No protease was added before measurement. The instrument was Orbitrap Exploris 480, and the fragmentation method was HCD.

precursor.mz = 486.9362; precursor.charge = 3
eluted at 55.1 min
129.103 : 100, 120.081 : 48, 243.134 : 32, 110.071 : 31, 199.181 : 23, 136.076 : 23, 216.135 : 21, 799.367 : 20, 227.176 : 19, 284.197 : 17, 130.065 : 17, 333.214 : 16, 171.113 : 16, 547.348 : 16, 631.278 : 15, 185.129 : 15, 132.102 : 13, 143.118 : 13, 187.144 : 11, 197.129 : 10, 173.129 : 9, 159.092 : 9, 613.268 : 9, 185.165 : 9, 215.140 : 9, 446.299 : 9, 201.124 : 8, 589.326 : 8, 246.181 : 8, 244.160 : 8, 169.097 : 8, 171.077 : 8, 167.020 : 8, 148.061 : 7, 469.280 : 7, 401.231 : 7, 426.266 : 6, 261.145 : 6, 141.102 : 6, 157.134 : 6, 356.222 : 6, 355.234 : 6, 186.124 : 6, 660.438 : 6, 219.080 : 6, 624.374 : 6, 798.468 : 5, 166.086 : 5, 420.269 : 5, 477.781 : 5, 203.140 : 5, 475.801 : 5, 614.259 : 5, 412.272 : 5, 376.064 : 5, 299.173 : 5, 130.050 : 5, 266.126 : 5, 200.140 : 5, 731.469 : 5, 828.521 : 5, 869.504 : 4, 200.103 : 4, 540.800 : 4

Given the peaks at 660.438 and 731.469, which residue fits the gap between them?
The gap comes to 71.031. The residue that fits is alanine (A), residue mass 71.037.

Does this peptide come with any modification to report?
None.

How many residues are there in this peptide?
Number of residues: 13.

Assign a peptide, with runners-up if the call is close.
KDNWSPALTISKV (prob. 99%)

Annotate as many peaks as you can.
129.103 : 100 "?", 120.081 : 48 "?", 243.134 : 32 "?", 110.071 : 31 "?", 199.181 : 23 "?", 136.076 : 23 "?", 216.135 : 21 "a2", 799.367 : 20 "b7", 227.176 : 19 "?", 284.197 : 17 "?", 130.065 : 17 "?", 333.214 : 16 "y3", 171.113 : 16 "?", 547.348 : 16 "y5", 631.278 : 15 "b5", 185.129 : 15 "?", 132.102 : 13 "?", 143.118 : 13 "?", 187.144 : 11 "?", 197.129 : 10 "?", 173.129 : 9 "?", 159.092 : 9 "immonium W", 613.268 : 9 "b5-H2O", 185.165 : 9 "?", 215.140 : 9 "y4-NH3(2+)", 446.299 : 9 "y4", 201.124 : 8 "?", 589.326 : 8 "?", 246.181 : 8 "y2", 244.160 : 8 "?", 169.097 : 8 "?", 171.077 : 8 "b3-NH3(2+)", 167.020 : 8 "?", 148.061 : 7 "?", 469.280 : 7 "?", 401.231 : 7 "?", 426.266 : 6 "?", 261.145 : 6 "?", 141.102 : 6 "?", 157.134 : 6 "?", 356.222 : 6 "?", 355.234 : 6 "?", 186.124 : 6 "?", 660.438 : 6 "y6", 219.080 : 6 "?", 624.374 : 6 "?", 798.468 : 5 "?", 166.086 : 5 "?", 420.269 : 5 "?", 477.781 : 5 "?", 203.140 : 5 "?", 475.801 : 5 "?", 614.259 : 5 "b5-NH3", 412.272 : 5 "?", 376.064 : 5 "?", 299.173 : 5 "?", 130.050 : 5 "?", 266.126 : 5 "?", 200.140 : 5 "?", 731.469 : 5 "y7", 828.521 : 5 "y8", 869.504 : 4 "?", 200.103 : 4 "?", 540.800 : 4 "?"

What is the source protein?
Ubiquitin-conjugating enzyme E2 E1 (UBE2E1, P51965, Homo sapiens), residues 136 to 148 (shared; other genes: 2).

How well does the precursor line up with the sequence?
The calculated m/z is 486.9366, so the error is -0.7 ppm.

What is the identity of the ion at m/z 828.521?
m/z 828.521 is identified as y8, representing the last 8 residues (PALTISKV), charge 1+.

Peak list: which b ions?
b5 and b7.